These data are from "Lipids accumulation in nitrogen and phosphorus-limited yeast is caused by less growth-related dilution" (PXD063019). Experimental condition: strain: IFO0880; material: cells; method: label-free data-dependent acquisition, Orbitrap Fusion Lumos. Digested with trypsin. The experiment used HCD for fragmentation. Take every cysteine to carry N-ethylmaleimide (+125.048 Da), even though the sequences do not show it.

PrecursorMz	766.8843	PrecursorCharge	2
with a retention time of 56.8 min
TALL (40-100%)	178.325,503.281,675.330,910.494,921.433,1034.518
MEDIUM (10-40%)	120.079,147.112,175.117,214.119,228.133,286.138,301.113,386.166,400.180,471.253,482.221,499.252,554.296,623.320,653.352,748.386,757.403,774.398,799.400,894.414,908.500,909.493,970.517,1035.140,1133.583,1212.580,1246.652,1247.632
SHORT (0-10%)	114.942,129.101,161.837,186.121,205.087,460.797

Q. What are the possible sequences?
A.
  GDINVLM(+15.99)VGDPSTAK	almost certain, 99%

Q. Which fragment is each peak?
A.
y1 147.112
y5 503.281
y7 675.330
y8 774.398
y9 921.433
y10 1034.518
y11 1133.583
y12 1247.632
b3 286.138
b4 400.180
b5 499.252
y1-H2O 129.101
y10-CH4SO 970.517
b5-NH3 482.221
a5 471.253
int(NV-CO) 186.121
int(NV) 214.119
int(IN) 228.133

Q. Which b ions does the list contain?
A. b3, b4 and b5.

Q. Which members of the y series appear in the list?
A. y1, y5, y7, y8, y9, y10, y11 and y12.

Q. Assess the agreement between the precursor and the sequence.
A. Theoretical m/z 766.8849; mass error -0.8 ppm.